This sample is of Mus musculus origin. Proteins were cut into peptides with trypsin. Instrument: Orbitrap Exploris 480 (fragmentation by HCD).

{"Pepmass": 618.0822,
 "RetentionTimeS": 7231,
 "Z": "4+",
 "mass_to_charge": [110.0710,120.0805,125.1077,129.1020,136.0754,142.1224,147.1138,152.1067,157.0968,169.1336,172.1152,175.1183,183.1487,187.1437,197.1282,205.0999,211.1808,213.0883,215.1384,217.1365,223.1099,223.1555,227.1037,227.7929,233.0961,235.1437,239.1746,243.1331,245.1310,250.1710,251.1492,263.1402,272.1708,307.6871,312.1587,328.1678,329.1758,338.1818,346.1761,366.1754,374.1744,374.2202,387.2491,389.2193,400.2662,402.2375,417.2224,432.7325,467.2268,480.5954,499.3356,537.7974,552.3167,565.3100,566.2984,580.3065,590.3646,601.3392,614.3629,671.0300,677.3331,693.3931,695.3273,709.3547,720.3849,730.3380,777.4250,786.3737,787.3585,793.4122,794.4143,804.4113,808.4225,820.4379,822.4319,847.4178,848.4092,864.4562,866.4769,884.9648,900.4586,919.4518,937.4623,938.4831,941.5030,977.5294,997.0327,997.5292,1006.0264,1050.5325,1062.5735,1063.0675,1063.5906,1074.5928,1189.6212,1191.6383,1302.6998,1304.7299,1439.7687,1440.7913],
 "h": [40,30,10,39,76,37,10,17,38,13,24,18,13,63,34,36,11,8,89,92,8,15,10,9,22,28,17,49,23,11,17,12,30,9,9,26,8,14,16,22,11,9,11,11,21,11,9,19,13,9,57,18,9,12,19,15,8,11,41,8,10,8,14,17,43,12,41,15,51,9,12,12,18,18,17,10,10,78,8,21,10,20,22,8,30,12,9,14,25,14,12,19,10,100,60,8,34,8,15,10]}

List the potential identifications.
LTMLELESIHIDPLSYDVKPR
Conf.: 0.99

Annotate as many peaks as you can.
m/z 110.0710: immonium H
m/z 136.0754: immonium Y
m/z 175.1183: y1
m/z 187.1437: a2
m/z 197.1282: b2-H2O
m/z 205.0999: int TM-CO
m/z 213.0883: int DP
m/z 215.1384: b2
m/z 217.1365: int ML-CO
m/z 223.1555: int IH-CO
m/z 233.0961: int TM
m/z 243.1331: int LE
m/z 245.1310: int ML
m/z 250.1710: y4^2
m/z 251.1492: int IH
m/z 272.1708: y2
m/z 307.6871: y5^2
m/z 328.1678: b3-H2O
m/z 338.1818: int SIH
m/z 346.1761: b3
m/z 366.1754: int HID
m/z 374.1744: int MLE
m/z 389.2193: y6^2
m/z 400.2662: y3
m/z 432.7325: y7^2
m/z 467.2268: int ESIH
m/z 480.5954: y12^3
m/z 499.3356: y4
m/z 537.7974: y9^2
m/z 614.3629: y5
m/z 671.0300: y17^3
m/z 720.3849: y12^2
m/z 777.4250: y6
m/z 794.4143: b14-H2O^2
m/z 820.4379: y14^2
m/z 847.4178: y7-NH3
m/z 864.4562: y7
m/z 884.9648: y15^2
m/z 941.5030: y16^2
m/z 977.5294: y8
m/z 997.0327: y17-H2O^2
m/z 997.5292: y17-NH3^2
m/z 1006.0264: y17^2
m/z 1062.5735: y18^2
m/z 1063.0675: y18^2+i
m/z 1074.5928: y9
m/z 1189.6212: y10
m/z 1302.6998: y11
m/z 1439.7687: y12

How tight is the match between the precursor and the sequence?
m/z (calc) = 618.0819; error = +0.5 ppm.

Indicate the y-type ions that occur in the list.
y1, y2, y3, y4, y5, y6, y7, y8, y9, y10, y11, y12, y14, y15, y16, y17 and y18.

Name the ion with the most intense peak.
The ion observed at m/z 1074.5928 is y9. It represents the last 9 residues (PLSYDVKPR), charge 1+.